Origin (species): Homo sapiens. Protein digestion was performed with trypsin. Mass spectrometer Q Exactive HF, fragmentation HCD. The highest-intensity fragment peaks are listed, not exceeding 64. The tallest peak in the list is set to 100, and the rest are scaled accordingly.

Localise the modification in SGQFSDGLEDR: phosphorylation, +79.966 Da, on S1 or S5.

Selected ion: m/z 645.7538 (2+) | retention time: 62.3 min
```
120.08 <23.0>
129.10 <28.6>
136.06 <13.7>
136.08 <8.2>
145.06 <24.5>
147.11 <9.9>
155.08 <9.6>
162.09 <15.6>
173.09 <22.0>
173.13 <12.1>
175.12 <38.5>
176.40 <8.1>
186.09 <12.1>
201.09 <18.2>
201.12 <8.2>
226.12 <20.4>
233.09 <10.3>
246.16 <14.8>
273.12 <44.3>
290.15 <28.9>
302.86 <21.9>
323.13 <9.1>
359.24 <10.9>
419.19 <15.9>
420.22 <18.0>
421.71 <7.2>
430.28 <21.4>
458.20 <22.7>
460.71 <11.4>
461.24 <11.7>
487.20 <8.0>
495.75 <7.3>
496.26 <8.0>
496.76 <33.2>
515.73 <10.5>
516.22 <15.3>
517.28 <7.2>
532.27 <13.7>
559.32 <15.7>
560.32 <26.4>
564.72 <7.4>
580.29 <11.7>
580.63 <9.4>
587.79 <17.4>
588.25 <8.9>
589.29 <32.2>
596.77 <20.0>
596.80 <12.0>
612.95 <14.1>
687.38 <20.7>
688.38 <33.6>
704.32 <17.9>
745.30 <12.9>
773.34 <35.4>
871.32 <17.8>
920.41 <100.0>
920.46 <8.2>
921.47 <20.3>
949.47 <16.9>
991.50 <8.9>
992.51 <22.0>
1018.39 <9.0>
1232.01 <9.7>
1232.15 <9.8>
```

Result: site S5, SGQFS(ph)DGLEDR. Judged by b2 at 145.06, y7 at 871.32 and y8 at 1018.39, the fit is to S5 and not to S1.

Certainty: secure
Fragment ions: 175.12 [y1 +R]; 290.15 [y2 +D]; 419.19 [y3 +E]; 532.27 [y4 +L]; 589.29 [y5 +G]; 704.32 [y6 +D]; 871.32 [y7 +S(ph)]; 1018.39 [y8 +F]; 145.06 [b2 +SG]; 273.12 [b3 +Q]; 773.34 [y7-H3PO4]; 920.41 [y8-H3PO4]; 460.71 [y8-H3PO4 2+]; 564.72 [y9-H2O 2+]; 596.77 [precursor-H3PO4 2+]; 120.08 [imm F]